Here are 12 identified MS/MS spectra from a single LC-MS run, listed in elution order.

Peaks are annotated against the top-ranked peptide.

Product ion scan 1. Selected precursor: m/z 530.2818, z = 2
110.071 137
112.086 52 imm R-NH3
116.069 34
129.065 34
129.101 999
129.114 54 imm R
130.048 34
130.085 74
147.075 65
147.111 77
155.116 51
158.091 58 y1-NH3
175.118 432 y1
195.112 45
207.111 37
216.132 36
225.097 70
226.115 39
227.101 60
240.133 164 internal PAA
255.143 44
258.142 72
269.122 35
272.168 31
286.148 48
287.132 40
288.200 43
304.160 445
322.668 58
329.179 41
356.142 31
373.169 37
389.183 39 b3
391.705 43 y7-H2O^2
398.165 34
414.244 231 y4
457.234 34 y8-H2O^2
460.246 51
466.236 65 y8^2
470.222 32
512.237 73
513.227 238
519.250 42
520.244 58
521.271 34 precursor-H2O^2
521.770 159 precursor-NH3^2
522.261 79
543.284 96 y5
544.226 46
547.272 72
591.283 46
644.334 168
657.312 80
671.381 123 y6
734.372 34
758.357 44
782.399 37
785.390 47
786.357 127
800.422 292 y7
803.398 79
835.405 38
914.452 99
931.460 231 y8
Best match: KMEKEPAAR, secure
Modifications: none
Precursor error: -4.9 ppm
Protein: Junctional sarcoplasmic reticulum protein 1 (JSRP1, Q96MG2)

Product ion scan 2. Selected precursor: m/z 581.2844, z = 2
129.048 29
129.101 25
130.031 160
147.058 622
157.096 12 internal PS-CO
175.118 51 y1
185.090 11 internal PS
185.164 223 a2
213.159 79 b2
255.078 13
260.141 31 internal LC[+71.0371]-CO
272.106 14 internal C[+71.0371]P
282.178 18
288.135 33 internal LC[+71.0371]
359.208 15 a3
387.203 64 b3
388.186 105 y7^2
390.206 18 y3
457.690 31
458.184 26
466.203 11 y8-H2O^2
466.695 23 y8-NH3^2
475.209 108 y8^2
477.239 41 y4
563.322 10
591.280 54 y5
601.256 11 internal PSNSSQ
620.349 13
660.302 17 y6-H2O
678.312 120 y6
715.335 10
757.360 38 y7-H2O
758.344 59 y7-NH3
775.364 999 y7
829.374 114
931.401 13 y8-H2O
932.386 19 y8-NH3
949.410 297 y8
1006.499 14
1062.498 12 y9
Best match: VLC[+71.0371]PSNSSQR, probable
Protein: Aurora kinase A (AURKA, O14965)

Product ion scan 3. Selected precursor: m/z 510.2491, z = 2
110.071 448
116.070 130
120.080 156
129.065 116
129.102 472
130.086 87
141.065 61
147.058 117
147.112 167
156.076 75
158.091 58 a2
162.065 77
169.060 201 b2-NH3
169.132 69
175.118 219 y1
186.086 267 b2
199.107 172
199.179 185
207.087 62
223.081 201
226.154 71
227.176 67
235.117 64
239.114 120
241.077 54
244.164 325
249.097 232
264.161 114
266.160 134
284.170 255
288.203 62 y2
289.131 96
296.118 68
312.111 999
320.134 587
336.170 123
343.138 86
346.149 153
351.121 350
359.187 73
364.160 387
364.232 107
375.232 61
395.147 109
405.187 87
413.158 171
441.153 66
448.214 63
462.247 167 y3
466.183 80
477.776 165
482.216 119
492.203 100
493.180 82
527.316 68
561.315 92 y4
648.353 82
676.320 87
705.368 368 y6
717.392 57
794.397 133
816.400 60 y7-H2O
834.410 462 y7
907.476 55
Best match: GQEGSVC[+71.0371]LR, probable
Protein: Dickkopf-related protein 1 (DKK1, O94907)

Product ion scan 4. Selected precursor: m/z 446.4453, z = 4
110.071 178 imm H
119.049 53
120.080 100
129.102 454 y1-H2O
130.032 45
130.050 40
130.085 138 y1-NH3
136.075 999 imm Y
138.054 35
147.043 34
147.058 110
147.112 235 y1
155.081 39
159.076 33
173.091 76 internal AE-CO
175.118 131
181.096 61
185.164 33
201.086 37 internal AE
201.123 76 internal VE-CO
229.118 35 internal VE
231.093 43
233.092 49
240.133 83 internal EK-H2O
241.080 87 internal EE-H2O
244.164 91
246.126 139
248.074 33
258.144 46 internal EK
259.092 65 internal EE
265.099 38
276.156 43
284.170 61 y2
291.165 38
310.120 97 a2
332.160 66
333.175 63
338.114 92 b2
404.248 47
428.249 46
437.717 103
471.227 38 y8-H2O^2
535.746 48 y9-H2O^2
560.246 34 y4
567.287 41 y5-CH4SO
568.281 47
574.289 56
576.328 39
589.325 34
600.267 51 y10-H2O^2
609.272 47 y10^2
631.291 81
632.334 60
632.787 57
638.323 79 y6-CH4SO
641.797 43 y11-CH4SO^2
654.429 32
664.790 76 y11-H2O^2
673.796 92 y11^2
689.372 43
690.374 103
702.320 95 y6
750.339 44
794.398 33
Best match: YC[+71.0371]VEEEEKAAEM[+15.9949]HK, probable
Protein: General transcription factor II-I (GTF2I, P78347)

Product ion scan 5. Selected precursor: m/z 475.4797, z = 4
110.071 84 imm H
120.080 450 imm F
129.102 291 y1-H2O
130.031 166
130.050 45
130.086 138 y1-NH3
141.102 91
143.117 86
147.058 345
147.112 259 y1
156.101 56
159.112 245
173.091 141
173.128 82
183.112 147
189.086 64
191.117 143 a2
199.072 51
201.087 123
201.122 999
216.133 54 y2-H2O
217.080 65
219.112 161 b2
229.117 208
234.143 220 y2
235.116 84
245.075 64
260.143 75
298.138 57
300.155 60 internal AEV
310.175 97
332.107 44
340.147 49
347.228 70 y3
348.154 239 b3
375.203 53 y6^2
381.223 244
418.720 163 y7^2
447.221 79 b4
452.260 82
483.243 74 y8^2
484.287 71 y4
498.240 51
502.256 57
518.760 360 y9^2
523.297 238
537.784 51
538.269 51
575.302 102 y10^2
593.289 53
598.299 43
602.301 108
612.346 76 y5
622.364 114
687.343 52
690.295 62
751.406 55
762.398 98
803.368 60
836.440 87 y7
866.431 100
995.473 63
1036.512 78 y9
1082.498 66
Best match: FAEVEC[+71.0371]LAESHQHLSK, probable
Protein: Chromodomain-helicase-DNA-binding protein 4 (CHD4, Q14839)
Likely interfering peptide: DILSEDEVAAPHK, 3+, precursor 475.24. Ions: 229.12 -> b2 | 381.22 -> y3 | 452.26 -> y4 | 523.30 -> y5 | 622.36 -> y6 | 751.41 -> y7 | 866.43 -> y8 | 995.47 -> y9

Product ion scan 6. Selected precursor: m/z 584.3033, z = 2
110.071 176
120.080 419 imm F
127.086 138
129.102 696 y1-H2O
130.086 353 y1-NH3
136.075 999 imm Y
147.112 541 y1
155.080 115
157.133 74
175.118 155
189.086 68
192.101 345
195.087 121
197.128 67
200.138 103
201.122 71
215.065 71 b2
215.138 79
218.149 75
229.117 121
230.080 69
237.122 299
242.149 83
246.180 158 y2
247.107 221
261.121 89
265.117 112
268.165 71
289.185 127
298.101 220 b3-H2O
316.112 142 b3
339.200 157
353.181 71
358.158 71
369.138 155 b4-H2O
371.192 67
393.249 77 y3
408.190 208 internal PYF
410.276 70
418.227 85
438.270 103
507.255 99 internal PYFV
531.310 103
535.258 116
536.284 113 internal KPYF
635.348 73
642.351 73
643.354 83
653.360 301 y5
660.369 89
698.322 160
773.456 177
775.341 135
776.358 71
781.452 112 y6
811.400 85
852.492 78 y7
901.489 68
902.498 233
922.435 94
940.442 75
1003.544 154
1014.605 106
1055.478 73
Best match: [Acetyl]-GDTAKPYFVK, secure
Modifications: acetylation on the N-terminus
Precursor error: -4.4 ppm
Protein: Terminal uridylyltransferase 7 (TUT7, Q5VYS8)

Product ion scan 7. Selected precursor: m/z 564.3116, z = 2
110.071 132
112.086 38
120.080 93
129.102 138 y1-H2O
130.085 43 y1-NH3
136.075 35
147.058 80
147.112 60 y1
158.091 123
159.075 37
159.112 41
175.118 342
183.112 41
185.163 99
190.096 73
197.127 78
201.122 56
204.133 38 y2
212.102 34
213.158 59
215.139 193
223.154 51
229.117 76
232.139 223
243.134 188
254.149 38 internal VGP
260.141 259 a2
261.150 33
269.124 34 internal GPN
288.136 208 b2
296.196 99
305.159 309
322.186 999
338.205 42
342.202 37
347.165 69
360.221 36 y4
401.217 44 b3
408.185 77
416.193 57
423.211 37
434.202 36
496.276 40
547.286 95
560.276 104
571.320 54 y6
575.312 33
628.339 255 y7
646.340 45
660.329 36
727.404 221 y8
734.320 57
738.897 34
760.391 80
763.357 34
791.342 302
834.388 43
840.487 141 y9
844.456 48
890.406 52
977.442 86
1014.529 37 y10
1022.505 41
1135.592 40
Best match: IC[+71.0371]IVGPNGVGK, probable
Protein: ATP-binding cassette sub-family F member 1 (ABCF1, Q8NE71)

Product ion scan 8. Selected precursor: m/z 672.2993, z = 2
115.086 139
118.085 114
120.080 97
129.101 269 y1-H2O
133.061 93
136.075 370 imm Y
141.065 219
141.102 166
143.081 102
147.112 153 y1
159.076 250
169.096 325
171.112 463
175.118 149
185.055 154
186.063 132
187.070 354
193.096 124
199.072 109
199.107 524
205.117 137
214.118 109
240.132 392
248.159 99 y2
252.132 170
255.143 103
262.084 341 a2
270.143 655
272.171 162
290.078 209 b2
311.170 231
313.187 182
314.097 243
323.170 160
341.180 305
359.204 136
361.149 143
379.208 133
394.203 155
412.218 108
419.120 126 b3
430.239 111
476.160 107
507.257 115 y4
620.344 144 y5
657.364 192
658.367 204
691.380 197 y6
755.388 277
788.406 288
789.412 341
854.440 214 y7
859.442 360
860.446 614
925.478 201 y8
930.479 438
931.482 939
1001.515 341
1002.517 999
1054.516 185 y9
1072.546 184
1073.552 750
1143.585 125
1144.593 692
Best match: DC[+71.0371]EAYALQMTK, probable
Protein: Exosome RNA helicase MTR4 (MTREX, P42285)
Likely interfering peptide: TPAAAAAMNLASPR, 2+, precursor 671.35. Ions: 175.12 -> y1 | 199.11 -> b2 | 270.14 -> b3 | 272.17 -> y2 | 341.18 -> b4 | 359.20 -> y3 | 412.22 -> b5 | 430.24 -> y4 | 657.36 -> y6 | 788.41 -> y7 | 859.44 -> y8 | 930.48 -> y9 | 1001.52 -> y10 | 1072.55 -> y11 | 1143.59 -> y12

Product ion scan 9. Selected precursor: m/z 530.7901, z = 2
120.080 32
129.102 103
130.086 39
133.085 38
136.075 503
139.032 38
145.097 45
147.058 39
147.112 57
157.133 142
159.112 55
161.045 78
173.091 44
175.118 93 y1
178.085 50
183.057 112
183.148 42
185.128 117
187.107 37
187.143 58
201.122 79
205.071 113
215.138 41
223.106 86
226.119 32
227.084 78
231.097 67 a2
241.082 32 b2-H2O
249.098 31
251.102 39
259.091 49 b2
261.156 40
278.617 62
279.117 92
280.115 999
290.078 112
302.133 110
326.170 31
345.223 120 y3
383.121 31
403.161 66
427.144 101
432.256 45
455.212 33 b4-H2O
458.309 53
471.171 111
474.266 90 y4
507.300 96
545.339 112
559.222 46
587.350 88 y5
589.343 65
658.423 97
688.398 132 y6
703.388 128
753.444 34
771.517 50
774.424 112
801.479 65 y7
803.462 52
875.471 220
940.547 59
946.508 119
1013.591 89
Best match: EELTLEGIR at M+1, probable
Modifications: none

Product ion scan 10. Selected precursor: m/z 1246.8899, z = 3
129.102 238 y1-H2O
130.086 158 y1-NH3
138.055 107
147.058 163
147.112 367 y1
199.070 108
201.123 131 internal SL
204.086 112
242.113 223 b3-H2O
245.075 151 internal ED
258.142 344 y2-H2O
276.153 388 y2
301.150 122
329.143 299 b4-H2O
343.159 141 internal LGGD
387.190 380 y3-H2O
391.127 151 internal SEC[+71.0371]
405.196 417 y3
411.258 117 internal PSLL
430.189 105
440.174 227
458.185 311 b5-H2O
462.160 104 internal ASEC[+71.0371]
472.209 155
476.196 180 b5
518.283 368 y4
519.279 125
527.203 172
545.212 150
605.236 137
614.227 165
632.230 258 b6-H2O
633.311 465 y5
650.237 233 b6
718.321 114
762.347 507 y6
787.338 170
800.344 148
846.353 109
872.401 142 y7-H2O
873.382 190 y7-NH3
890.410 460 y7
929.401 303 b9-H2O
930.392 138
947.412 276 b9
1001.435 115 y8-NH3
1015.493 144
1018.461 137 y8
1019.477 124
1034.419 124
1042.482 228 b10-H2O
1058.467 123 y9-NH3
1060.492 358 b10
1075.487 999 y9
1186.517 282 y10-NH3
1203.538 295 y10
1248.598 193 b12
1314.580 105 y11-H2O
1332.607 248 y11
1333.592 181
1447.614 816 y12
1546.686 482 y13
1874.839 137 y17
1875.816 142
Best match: STASEC[+71.0371]PSLLSTTAEDSLGGDVVDEQGQQEDLEEK, probable
Protein: Interferon-related developmental regulator 2 (IFRD2, Q12894)

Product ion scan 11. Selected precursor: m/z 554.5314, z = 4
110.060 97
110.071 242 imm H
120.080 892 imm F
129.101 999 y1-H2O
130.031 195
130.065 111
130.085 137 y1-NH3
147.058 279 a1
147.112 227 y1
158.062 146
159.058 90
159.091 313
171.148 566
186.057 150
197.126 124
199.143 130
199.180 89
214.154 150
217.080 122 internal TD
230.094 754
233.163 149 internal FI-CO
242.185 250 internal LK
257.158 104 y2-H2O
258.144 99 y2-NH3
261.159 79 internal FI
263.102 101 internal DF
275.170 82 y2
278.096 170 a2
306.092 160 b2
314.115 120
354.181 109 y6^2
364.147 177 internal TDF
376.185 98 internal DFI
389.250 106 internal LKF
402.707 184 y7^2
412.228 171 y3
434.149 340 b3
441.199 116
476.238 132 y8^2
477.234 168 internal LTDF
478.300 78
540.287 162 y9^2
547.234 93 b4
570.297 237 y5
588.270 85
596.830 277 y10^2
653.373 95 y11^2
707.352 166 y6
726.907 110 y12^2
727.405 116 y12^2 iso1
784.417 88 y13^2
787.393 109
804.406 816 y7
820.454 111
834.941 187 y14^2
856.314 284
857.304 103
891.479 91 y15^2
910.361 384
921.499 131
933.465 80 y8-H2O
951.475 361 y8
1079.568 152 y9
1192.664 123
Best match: C[+71.0371]MQLTDFILKFPHSAHQK, probable
Protein: Large ribosomal subunit protein eL14 (RPL14, P50914)

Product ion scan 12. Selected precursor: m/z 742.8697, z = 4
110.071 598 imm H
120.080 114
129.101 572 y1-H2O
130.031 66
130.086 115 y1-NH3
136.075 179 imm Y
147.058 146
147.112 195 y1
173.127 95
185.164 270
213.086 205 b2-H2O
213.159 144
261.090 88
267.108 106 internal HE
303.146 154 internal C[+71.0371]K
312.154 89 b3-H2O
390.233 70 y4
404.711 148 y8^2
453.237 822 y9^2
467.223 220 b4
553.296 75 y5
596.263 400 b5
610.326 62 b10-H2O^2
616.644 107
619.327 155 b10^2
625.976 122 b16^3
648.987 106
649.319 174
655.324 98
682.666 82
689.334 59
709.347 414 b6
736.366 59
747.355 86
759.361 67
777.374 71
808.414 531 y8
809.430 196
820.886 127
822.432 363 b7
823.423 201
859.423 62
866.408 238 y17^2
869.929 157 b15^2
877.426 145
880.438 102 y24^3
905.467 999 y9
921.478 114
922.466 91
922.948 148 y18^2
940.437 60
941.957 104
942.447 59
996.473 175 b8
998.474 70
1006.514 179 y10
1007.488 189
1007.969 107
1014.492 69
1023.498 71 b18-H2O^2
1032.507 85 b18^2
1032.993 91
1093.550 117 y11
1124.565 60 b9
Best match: [+42.0106]-STVHEILC[+71.0371]KLSLEGDHSTPPSAYGSVK, probable

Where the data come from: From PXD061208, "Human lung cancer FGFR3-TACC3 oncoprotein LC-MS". Sampled organism(s): Homo sapiens. RIPA lysis, anti-FLAG M2 bead immunoprecipitation, FASP trypsin digestion; nanoLC (C18, 60 min gradient) on Orbitrap Exploris 480 with FAIMS (-40/-60 V), DDA HCD, label-free. Conditions of this sample: strain: A549; material: cell lysate immunoprecipitate; extract: anti-FLAG immunoprecipitation. Enzymatic digestion was performed using trypsin. Acquired on Orbitrap Exploris 480 with HCD.